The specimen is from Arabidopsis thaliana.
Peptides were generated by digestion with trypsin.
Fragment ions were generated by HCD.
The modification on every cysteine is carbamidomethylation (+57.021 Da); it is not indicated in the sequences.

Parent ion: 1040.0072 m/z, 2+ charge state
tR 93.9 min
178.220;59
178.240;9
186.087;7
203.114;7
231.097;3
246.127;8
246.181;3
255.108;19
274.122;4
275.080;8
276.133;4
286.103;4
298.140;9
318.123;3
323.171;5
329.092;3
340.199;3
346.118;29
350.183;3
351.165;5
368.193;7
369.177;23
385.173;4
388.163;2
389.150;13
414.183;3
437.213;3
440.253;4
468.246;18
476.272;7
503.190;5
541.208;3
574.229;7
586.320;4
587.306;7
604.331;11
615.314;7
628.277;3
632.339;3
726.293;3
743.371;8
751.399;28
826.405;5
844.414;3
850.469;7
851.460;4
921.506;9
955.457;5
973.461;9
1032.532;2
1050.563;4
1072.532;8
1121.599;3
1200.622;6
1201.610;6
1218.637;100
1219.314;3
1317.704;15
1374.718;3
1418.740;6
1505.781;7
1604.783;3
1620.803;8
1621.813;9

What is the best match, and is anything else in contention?
ANCIDSTVPAEAVFQTEVK
How sure: very strong
Other possibilities: n/a

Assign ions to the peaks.
b2 = 186.087, TE internal = 231.097, CI-CO internal = 246.127, y2 = 246.181, CI internal = 274.122, NC internal = 275.080, FQ internal = 276.133, PAE internal = 298.140, a3 = 318.123, b3-NH3 = 329.092, b3 = 346.118, PAEA internal = 369.177, NCI internal = 388.163, CID internal = 389.150, PAEAV internal = 468.246, y4 = 476.272, NCID internal = 503.190, b5 = 574.229, y5-H2O = 586.320, y5-NH3 = 587.306, y5 = 604.331, PAEAVF internal = 615.314, y6 = 751.399, y7 = 850.469, y8 = 921.506, y9-H2O = 1032.532, y11-H2O = 1200.622, y11-NH3 = 1201.610, y11 = 1218.637, y12 = 1317.704, y13 = 1418.740, y14 = 1505.781, y15 = 1620.803, y15 M+1 = 1621.813

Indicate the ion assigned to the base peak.
m/z 1218.637 represents y11, namely the last 11 residues (PAEAVFQTEVK), charge 1+.

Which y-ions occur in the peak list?
y2, y4, y5, y6, y7, y8, y11, y12, y13, y14 and y15.

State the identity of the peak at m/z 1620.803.
The signal at m/z 1620.803 corresponds to y15, namely the last 15 residues (DSTVPAEAVFQTEVK), charge 1+.

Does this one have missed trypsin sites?
No.